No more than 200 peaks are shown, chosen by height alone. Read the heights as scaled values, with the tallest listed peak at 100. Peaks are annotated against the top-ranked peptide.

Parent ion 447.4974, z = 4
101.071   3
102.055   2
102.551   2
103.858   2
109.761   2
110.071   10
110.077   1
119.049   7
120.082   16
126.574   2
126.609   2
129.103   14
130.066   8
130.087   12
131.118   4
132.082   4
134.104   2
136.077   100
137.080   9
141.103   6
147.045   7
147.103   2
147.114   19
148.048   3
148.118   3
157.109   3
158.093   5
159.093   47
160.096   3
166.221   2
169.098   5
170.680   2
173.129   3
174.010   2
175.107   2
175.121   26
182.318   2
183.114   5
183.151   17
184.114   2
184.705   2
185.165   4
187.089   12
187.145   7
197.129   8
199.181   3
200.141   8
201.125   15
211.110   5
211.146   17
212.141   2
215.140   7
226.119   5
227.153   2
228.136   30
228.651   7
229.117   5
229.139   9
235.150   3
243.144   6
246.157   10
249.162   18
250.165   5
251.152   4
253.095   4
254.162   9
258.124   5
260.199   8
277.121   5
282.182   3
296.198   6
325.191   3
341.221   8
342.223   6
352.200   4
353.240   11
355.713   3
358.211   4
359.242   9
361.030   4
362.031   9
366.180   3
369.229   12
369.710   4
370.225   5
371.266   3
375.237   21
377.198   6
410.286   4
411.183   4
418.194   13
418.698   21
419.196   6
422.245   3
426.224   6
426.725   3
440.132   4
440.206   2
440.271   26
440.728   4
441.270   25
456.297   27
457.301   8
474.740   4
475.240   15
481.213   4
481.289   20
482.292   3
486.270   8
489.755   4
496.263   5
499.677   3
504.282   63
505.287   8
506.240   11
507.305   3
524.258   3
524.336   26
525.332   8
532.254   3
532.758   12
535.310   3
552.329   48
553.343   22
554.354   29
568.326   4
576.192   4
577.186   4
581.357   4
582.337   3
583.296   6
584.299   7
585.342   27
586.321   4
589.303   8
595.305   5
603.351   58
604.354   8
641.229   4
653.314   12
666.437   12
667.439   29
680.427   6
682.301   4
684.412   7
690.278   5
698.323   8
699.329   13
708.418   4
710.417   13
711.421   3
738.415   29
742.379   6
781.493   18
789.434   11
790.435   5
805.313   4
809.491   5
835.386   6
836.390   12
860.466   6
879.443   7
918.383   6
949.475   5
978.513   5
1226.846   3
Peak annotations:
175.121	y1
246.157	y2
359.242	y3
456.297	y4
228.651	y4²⁺
411.183	b3
595.305	b5
742.379	b6
879.443	b7
978.513	b8
489.755	b8²⁺
157.109	y1-H2O
158.093	y1-NH3
101.071	imm(Q)
110.071	imm(H)
120.082	imm(F)
457.301	y4+i
Potential peptides:
1. LC[Carbamidomethyl]HIAFHVPAGQPLAR 90%
Mods: carbamidomethylation on C2
Chemical formula: C81H127N25O19S
Error: +8.1 ppm
Matched intensity: 10%
Bond coverage: 9 of 15
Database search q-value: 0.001
Protein match: 4-hydroxyphenylpyruvate dioxygenase-like protein (HPDL, Q96IR7)
Species: Homo sapiens
Observed mass: 1785.960 Da
Order not shown by the fragments: L1-H3, I4-A5, P9-Q12
Further peaks fit a co-eluting peptide: RPVQAWVESLR [z=3] - b2 254.162, y3 375.237, b4 481.289, y4 504.282, b5 552.329, y5 603.351, b6 738.415, y6 789.434, y7 860.466

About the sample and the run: The sample comes from Homo sapiens. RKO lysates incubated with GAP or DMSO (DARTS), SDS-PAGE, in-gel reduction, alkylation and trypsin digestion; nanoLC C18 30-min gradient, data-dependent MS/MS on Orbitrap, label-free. Sample conditions: strain: RKO; material: cell lysate; health: colorectal cancer; treatment: glyceraldehyde 3-phosphate. Proteins were proteolysed with trypsin. Acquired on Orbitrap Fusion Lumos with HCD.